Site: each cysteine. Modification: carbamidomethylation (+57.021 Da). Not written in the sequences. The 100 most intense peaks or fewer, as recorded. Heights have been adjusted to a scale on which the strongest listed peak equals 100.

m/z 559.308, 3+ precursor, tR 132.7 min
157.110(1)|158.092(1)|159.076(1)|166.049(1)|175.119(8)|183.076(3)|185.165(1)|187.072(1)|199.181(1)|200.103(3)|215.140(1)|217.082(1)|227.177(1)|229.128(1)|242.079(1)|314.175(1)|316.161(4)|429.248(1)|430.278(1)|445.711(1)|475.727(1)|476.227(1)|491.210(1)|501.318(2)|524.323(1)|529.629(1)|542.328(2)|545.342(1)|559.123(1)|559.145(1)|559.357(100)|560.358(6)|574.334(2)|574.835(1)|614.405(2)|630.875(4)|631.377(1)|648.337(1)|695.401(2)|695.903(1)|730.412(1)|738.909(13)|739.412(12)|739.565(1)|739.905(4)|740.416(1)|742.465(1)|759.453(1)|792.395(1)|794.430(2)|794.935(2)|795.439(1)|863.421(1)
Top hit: no peptide assigned
Observed mass: 1674.902 Da

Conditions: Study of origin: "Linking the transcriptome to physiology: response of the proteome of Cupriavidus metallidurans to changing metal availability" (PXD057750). Sample source (organism): Cupriavidus metallidurans CH34. Recorded for this sample: medium: Tris-buffered mineral salt medium with sodium gluconate. The sample was digested using trypsin. How were the spectra acquired? On Orbitrap Exploris 480, using HCD.